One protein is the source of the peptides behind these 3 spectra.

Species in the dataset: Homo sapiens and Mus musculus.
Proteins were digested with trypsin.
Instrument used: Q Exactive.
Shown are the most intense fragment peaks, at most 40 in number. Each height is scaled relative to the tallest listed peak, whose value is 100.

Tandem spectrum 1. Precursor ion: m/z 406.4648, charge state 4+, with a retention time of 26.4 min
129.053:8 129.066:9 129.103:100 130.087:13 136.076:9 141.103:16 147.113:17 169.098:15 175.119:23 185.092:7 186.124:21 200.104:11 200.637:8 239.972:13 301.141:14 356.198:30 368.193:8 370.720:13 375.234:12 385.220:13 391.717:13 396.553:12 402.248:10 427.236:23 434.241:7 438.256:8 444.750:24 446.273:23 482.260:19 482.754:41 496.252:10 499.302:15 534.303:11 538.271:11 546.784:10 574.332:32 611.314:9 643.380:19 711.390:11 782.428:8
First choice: GKAQQEQAAHQASLR (confidence 99%)
Peak assignments:
b2-NH3+: 169.098
y1+: 175.119
b2+: 186.124
AQ internal: 200.104
y6++: 356.198
b4-NH3+: 368.193
y3+: 375.234
b4+: 385.220
y7++: 391.717
y8++: 427.236
y4+: 446.273
y9-H2O++: 482.260
y9-NH3++: 482.754
b5-NH3+: 496.252
y10-H2O++: 546.784
y5+: 574.332
y6+: 711.390
y7+: 782.428

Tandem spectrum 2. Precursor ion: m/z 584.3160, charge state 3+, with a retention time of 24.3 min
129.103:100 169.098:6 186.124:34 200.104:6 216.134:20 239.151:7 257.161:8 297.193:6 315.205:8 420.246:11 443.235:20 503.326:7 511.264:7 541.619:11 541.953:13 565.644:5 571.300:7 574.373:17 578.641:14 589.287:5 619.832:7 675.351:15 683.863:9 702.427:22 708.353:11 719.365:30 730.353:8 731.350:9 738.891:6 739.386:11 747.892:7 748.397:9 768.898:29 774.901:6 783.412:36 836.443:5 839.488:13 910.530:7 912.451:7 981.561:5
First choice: GKAQQEQAAHQASLRK (confidence 99%)
Peak assignments:
y1-H2O+: 129.103
b2-NH3+: 169.098
b2+: 186.124
AQ internal: 200.104
b3-H2O+: 239.151
b3+: 257.161
y7++: 420.246
y4+: 503.326
y5+: 574.373
precursor-NH3+++: 578.641
b11++: 589.287
y11++: 619.832
y12-NH3++: 675.351
y12++: 683.863
y6+: 702.427
y13-H2O++: 738.891
y13-NH3++: 739.386
y13++: 747.892
y13++ 13C: 748.397
y14-NH3++: 774.901
y14++: 783.412
y7+: 839.488
y8+: 910.530
b9+: 912.451
y9+: 981.561

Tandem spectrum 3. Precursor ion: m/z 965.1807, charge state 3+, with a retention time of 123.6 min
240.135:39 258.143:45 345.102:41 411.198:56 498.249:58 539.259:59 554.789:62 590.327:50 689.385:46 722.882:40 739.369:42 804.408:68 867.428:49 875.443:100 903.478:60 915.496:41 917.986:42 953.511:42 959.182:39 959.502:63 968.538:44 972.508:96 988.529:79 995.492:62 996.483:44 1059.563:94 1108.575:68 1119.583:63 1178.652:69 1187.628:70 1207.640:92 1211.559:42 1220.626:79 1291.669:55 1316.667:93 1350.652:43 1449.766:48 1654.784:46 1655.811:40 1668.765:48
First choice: SVSHQTVQQLVLEKEQALADLNSVEK (confidence 99%)
Peak assignments:
y2-H2O+: 258.143
b4+: 411.198
b9++: 498.249
b5+: 539.259
b10++: 554.789
y6+: 689.385
y13++: 722.882
b7+: 739.369
y7+: 804.408
b8+: 867.428
y8+: 875.443
b16++: 917.986
b17++: 953.511
precursor-H2O+++: 959.182
precursor-NH3+++: 959.502
y9+: 988.529
b9+: 995.492
y10+: 1059.563
b10+: 1108.575
y11+: 1187.628
b11+: 1207.640
y12+: 1316.667
b13+: 1449.766

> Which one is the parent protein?
Transforming acidic coiled-coil-containing protein 2 (TACC2, O95359, Homo sapiens).